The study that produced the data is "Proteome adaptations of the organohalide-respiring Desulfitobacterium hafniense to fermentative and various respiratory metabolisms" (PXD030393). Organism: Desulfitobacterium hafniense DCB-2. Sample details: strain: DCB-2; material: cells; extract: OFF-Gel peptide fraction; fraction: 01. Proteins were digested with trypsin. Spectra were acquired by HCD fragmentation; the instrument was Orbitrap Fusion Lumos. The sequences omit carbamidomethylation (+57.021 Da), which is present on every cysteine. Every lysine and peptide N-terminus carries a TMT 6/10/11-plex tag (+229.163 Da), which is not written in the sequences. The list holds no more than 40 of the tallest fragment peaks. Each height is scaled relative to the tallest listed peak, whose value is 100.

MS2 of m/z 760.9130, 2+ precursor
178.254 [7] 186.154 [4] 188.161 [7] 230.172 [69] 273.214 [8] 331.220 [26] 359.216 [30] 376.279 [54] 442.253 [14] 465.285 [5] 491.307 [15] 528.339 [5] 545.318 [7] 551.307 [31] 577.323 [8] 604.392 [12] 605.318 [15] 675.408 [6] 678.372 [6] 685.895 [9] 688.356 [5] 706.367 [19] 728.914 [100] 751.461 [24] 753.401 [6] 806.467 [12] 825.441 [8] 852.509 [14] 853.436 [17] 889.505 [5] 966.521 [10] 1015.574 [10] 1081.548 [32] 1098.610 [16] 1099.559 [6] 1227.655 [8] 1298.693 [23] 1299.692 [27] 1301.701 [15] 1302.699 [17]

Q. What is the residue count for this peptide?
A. Peptide length = 8 residues.

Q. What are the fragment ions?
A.
m/z 376.28: y1
m/z 491.31: y2
m/z 604.39: y3
m/z 751.46: y4
m/z 852.51: y5
m/z 1015.57: y6
m/z 359.22: b1
m/z 1098.61: y7-CH4SO
m/z 442.25: b2-CH4SO
m/z 605.32: b3-CH4SO
m/z 706.37: b4-CH4SO
m/z 853.44: b5-CH4SO
m/z 966.52: b6-CH4SO
m/z 1081.55: b7-CH4SO
m/z 331.22: a1
m/z 728.91: p-CH4SO^2
m/z 230.17: cleaved tag

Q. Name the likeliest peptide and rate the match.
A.
  EM(+15.99)YTFLDK (99%)

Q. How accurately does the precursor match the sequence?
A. Since the calculated m/z is 760.9072, the error works out to +7.6 ppm.

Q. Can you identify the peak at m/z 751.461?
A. The signal at m/z 751.461 is annotated y4: the last 4 residues (FLDK), charge 1+.

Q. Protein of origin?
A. Histidine--tRNA ligase (hisS, B8FQR7), residues 64 to 71.